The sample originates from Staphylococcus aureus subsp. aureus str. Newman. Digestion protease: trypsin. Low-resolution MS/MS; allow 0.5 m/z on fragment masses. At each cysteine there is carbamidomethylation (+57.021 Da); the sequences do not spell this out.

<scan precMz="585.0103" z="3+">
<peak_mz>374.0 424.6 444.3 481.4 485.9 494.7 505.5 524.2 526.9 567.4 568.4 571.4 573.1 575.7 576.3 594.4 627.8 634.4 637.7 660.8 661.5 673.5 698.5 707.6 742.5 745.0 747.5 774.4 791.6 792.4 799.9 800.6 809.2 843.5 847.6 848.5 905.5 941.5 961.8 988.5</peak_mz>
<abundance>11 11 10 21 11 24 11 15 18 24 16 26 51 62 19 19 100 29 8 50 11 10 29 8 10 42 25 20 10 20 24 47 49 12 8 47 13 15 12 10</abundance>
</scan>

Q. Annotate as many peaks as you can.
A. {"y7^2": 424.6, "b8-H2O^2": 444.3, "y8^2": 481.4, "y4": 505.5, "b5-H2O": 576.3, "b5": 594.4, "y5": 634.4, "b6-H2O or b12-H2O^2": 673.5, "y13^2": 745.0, "y6": 747.5, "b7": 792.4, "y14^2": 809.2, "y7": 848.5, "b8": 905.5, "y8": 961.8}

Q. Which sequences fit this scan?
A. K(+8.01)QTIDPTLTLEDVK(+8.01)K(+8.01) [99%]